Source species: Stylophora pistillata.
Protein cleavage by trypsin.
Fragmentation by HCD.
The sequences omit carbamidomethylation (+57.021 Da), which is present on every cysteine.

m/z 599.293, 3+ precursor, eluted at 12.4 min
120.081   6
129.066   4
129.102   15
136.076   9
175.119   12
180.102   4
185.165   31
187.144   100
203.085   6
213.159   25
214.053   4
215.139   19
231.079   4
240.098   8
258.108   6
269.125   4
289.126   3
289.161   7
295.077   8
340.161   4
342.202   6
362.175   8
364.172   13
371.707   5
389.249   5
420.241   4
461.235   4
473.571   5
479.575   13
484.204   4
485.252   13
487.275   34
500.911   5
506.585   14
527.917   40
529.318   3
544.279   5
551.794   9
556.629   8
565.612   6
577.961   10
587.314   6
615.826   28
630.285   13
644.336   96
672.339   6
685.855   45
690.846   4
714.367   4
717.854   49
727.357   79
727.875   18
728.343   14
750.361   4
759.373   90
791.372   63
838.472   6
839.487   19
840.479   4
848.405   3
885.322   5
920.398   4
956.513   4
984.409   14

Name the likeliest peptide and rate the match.
1. TIM[+15.9949]M[+15.9949]GGAEPTRTETIR, 99%

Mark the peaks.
{"129.07": "internal-GA", "175.12": "y1", "187.14": "a2", "215.14": "b2", "240.10": "internal-GAE-H2O", "258.11": "internal-GAE", "295.08": "internal-M[+15.9949]M[+15.9949]", "362.18": "b3", "389.25": "y3", "487.28": "y8(2+)", "527.92": "y14(3+)", "551.79": "y9(2+)", "565.61": "y15(3+)", "577.96": "prec-CH4SO(3+)", "587.31": "y10(2+)", "615.83": "y11(2+)", "644.34": "y12(2+)", "685.86": "y13-CH4SO(2+)", "717.85": "y13(2+)", "759.37": "y14-CH4SO(2+)", "791.37": "y14(2+)", "956.51": "y8-NH3"}